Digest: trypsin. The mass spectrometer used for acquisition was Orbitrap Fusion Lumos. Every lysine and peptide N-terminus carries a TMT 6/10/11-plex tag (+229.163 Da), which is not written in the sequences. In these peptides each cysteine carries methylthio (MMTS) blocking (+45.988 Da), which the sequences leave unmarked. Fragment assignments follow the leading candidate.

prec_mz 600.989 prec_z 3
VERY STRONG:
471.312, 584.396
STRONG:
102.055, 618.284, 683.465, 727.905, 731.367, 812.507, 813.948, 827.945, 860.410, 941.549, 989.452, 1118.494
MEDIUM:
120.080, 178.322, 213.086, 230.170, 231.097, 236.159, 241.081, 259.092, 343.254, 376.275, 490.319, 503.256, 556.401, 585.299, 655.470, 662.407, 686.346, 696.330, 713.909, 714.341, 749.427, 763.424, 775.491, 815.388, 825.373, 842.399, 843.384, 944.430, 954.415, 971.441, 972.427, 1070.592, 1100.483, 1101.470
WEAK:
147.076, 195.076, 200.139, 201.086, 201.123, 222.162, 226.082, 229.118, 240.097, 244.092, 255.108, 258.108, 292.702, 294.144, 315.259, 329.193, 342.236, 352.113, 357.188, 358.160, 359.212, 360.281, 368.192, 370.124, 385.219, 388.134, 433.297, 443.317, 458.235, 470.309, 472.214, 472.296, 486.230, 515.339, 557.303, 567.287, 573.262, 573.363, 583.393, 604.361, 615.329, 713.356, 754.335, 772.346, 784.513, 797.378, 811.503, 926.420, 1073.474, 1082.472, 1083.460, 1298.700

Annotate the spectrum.
y4 (503.256) | y5 (618.284) | y6 (731.367) | y7 (860.410) | y8 (989.452) | y9 (1118.494) | b1 (343.254) | b2 (471.312) | b3 (584.396) | b4 (683.465) | b5 (812.507) | b6 (941.549) | b7 (1070.592) | b9 (1298.700) | b10^2 (727.905) | b11^2 (763.424) | y2-18 (258.108) | y2-17 (259.092) | y4-17 (486.230) | y6-18 (713.356) | y6-17 (714.341) | y7-18 (842.399) | y7-17 (843.384) | y8-18 (971.441) | y8-17 (972.427) | y9-18 (1100.483) | y9-17 (1101.470) | a1 (315.259) | a2 (443.317) | a3 (556.401) | a4 (655.470) | a5 (784.513) | int VE-28 (201.123) | int VE (229.118) | int VEE (358.160) | int EEE-18 (370.124) | int LDR (385.219) | int EEE (388.134) | immonium E (102.055) | cleaved tag (230.170)

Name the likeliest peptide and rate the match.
{"IQLVEEELDRAQE": 0.99}

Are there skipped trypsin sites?
1, C-terminal to R10.